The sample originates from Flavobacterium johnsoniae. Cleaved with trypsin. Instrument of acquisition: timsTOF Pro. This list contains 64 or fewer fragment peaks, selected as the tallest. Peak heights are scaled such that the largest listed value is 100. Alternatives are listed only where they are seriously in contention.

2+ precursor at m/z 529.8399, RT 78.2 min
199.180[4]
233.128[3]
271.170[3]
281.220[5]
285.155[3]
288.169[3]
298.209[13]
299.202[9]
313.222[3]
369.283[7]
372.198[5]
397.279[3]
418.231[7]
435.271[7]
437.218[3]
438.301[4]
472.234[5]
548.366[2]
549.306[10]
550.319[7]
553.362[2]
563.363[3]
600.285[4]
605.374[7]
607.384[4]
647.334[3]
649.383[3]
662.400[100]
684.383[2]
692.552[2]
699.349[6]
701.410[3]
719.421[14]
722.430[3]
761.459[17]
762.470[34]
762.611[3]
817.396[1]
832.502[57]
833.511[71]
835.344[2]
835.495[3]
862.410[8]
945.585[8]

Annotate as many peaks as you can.
y3 435.271, y5 605.374, y6 662.400, y7 761.459, y8 832.502, y9 945.585, b3 298.209, b4 397.279, a2 199.180, a4 369.283, internal AVGG 285.155

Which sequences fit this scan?
IIAVGGIFRI (confident)

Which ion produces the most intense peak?
Identity of m/z 662.400: y6 - the last 6 residues (GGIFRI), charge 1+.